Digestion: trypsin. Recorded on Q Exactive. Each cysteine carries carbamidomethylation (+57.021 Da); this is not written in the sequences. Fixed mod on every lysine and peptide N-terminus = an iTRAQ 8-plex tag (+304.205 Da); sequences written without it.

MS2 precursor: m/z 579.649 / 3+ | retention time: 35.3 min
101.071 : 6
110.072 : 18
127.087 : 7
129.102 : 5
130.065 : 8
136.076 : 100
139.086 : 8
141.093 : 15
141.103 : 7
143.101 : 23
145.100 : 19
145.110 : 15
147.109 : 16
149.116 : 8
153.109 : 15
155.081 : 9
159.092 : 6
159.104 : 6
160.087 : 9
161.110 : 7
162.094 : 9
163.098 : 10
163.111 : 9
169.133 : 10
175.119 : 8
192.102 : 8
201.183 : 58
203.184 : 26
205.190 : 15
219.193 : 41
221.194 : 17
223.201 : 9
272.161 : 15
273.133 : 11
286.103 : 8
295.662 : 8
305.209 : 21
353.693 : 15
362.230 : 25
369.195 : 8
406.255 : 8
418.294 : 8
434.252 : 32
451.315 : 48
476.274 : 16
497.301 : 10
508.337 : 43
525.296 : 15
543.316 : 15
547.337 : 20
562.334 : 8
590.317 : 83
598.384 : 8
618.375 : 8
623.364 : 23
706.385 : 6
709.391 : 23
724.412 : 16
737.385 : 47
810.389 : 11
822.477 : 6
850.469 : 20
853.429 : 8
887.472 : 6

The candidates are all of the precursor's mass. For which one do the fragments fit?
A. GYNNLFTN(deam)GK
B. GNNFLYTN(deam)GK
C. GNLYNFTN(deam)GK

B
b and y ions with a match: 6 for A, 10 for B and 6 for C.

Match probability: 99%
Fragment matches: 136.076 (imm(Y)), 305.209 (tag ion), 362.230 (b1), 451.315 (y1), 476.274 (b2), 508.337 (y2), 590.317 (b3), 623.364 (y3), 709.391 (a4), 724.412 (y4), 737.385 (b4), 822.477 (a5), 850.469 (b5), 887.472 (y5)